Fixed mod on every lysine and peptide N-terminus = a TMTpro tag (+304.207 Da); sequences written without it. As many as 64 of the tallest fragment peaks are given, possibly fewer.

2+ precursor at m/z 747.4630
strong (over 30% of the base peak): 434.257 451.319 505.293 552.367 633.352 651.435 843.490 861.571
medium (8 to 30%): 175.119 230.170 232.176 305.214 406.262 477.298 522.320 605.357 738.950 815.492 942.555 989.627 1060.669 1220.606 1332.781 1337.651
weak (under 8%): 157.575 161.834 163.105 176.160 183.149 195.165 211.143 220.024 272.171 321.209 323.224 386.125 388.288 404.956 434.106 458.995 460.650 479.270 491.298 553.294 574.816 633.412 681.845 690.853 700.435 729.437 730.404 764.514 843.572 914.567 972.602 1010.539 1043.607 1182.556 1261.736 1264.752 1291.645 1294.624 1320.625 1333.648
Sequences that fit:
1. EAQPIVTK [99%]
Modified residues: only the fixed ones
Elemental formula: C55[13C]14H118N12[15N]4O19
Calculated mass: 1492.9110 Da
Mass error: +0.3 ppm
Intensity explained: 73%
Backbone bonds with an ion: 7 of 7
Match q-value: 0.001
Observed mass: 1492.911 Da
Peptide ends: one end was not made by the enzyme
Explained peaks: {"633.352": "b3", "861.571": "y5", "434.257": "b1", "552.367": "y2", "505.293": "b2", "651.435": "y3", "451.319": "y1", "843.490": "b5", "942.555": "b6", "605.357": "a3", "305.214": "whole tag", "1060.669": "y7", "522.320": "y7-NH3(2+)", "406.262": "a1", "989.627": "y6", "815.492": "a5", "738.950": "precursor-NH3(2+)", "477.298": "a2", "730.404": "b4", "1043.607": "b7", "764.514": "y4", "972.602": "y6-NH3", "211.143": "PI internal", "914.567": "a6", "183.149": "PI-CO internal"}

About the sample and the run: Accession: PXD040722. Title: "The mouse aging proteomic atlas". This one is from Mus musculus. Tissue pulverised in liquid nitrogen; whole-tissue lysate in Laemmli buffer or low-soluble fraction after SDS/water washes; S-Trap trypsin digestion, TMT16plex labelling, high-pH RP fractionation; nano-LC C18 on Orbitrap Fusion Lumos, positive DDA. Sample details: strain: C57BL/6J; genotype: wild type; mixed in run: ages 6, 15, 24 and 30 months. Proteolytic enzyme: trypsin. The instrument in this experiment was Orbitrap Fusion Lumos.